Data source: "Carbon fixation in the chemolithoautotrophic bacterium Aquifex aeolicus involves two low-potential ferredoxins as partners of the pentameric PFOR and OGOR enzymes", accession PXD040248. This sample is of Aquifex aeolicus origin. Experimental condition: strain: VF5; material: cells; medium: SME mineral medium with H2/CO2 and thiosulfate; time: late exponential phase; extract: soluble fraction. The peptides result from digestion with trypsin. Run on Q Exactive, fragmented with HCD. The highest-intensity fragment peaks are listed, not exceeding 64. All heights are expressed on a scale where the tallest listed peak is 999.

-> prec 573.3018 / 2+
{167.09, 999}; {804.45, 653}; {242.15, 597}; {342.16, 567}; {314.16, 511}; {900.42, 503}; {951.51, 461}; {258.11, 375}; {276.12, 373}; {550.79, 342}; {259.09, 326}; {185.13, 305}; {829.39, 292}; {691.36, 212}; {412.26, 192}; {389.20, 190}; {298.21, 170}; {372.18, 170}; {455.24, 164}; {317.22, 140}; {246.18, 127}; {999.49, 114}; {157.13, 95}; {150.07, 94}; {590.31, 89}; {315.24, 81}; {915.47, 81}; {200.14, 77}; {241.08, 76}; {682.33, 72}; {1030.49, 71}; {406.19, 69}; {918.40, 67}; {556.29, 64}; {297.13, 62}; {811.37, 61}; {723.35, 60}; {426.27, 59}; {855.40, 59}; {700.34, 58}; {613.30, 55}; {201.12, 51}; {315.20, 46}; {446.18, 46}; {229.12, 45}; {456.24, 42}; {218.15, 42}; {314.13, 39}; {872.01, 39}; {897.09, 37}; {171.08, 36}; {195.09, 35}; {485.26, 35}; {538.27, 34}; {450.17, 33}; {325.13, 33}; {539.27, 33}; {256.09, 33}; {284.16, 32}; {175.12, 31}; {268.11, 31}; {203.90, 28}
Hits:
1. H(cam)FITGSEAVK (toss-up, 60%)
2. (cam)-HFITGSEAVK (long shot, 30%)
Species: Aquifex aeolicus
Measured neutral mass: 1144.589 Da
Assignments for the first candidate: 167.09 a1; 246.18 y2; 314.16 a2; 317.22 y3; 342.16 b2; 406.19 b7-H2O++; 455.24 b3; 538.27 b4-H2O; 556.29 b4; 590.31 y6; 613.30 b5; 682.33 b6-H2O; 691.36 y7; 700.34 b6; 804.45 y8; 811.37 b7-H2O; 829.39 b7; 900.42 b8; 951.51 y9; 999.49 b9